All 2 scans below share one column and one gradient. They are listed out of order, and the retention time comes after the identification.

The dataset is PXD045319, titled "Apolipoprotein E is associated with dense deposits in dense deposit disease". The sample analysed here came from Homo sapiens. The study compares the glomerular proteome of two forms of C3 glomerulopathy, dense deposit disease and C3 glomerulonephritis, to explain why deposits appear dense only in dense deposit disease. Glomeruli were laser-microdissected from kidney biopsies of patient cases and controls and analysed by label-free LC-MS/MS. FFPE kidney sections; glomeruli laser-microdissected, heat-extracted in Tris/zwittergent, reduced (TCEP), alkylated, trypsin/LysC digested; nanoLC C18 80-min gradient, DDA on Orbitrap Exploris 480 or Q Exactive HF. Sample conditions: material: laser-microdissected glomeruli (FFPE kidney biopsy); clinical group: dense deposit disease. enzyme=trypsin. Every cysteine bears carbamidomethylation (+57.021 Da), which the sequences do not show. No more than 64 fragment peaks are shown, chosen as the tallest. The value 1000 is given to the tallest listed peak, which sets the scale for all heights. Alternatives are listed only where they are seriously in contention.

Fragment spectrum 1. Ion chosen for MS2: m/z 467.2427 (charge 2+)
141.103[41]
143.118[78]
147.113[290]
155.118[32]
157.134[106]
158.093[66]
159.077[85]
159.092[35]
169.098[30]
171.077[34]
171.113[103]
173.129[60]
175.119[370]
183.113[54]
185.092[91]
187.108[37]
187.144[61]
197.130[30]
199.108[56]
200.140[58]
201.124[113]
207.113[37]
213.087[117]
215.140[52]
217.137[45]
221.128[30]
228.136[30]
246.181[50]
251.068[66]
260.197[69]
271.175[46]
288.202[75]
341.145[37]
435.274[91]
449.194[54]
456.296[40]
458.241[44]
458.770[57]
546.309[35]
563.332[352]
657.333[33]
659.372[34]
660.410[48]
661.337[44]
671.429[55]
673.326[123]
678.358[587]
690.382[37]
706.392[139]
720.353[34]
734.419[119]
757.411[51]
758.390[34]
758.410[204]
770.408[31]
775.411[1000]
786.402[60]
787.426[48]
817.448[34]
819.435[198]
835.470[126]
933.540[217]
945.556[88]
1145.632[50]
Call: GTPDQFLR [99%]
Labelled peaks: y1 (175.119), y2 (288.202), y3 (435.274), y4 (563.332), y5 (678.358), y6 (775.411), b2 (159.077), y1-NH3 (158.093), y2-NH3 (271.175), y4-NH3 (546.309), y5-NH3 (661.337), y6-NH3 (758.390), a3 (228.136), p-H2O++ (458.241), internal-TP-CO (171.113), internal-PD-CO (185.092), internal-TP (199.108), internal-PD (213.087), internal-PDQ (341.145)
Elution time: 35.4 minutes

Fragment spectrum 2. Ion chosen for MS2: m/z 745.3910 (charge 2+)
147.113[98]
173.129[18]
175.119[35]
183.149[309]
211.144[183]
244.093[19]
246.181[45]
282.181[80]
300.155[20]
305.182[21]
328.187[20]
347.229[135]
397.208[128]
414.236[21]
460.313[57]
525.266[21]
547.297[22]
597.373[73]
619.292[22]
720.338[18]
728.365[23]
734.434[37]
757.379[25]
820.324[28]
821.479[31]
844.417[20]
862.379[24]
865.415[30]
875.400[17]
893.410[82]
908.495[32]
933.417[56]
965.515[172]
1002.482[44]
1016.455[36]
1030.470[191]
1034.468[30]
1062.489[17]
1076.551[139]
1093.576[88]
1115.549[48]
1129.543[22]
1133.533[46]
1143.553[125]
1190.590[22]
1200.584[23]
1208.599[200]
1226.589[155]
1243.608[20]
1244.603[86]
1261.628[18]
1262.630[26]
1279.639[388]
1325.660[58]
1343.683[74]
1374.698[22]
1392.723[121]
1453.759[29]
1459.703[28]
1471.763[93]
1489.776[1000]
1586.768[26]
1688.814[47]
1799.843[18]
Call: PLADQGSSHHITVK [99%]
Labelled peaks: y1 (147.113), y2 (246.181), y3 (347.229), y4 (460.313), y5 (597.373), y6 (734.434), y8 (908.495), y9 (965.515), y10 (1093.576), y10++ (547.297), y11 (1208.599), y12 (1279.639), y13 (1392.723), b2 (211.144), b3 (282.181), b4 (397.208), b5 (525.266), b9 (893.410), b10 (1030.470), b11 (1143.553), b12 (1244.603), y10-NH3 (1076.551), y11-H2O (1190.590), y12-H2O (1261.628), b9-H2O (875.400), b12-H2O (1226.589), b13-H2O (1325.660), a2 (183.149), a9 (865.415), a10 (1002.482), p (1489.776), internal-DQ (244.093), internal-LAD (300.155), y12-H2O isotope (1262.630)
Elution time: 30.0 minutes